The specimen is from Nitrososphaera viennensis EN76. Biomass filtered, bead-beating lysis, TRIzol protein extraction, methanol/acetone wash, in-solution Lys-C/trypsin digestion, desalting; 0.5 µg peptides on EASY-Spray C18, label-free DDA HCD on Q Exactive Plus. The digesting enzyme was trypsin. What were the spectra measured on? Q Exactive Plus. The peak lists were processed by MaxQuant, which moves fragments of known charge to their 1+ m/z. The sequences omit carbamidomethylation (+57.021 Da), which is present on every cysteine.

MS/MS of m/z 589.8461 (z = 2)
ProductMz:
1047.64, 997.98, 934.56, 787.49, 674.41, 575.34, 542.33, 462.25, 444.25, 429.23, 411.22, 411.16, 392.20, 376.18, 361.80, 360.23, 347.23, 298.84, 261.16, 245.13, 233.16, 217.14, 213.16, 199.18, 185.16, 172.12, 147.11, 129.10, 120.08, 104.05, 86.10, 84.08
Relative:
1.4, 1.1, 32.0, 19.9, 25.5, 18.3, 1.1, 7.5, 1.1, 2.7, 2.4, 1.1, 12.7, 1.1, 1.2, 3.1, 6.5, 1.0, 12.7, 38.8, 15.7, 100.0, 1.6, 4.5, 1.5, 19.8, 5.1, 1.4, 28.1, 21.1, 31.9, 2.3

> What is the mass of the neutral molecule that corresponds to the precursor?
It comes to 1177.678 Da, via (m/z − 1.00728) × 2.

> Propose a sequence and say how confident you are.
MLFLVIDTVK (secure)

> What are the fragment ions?
y1 147.11
y3 347.23
y4 462.25
y5 575.34
y6 674.41
y7 787.49
y8 934.56
y9 1047.64
b2 245.13
b3 392.20
y1-H2O 129.10
y4-H2O 444.25
a2 217.14
internal LV-CO 185.16
internal LV 213.16
internal LF-CO 233.16
internal LF 261.16
internal FLV 360.23
internal VIDT 429.23
immonium K-NH3 84.08
immonium L/I 86.10
immonium M 104.05
immonium F 120.08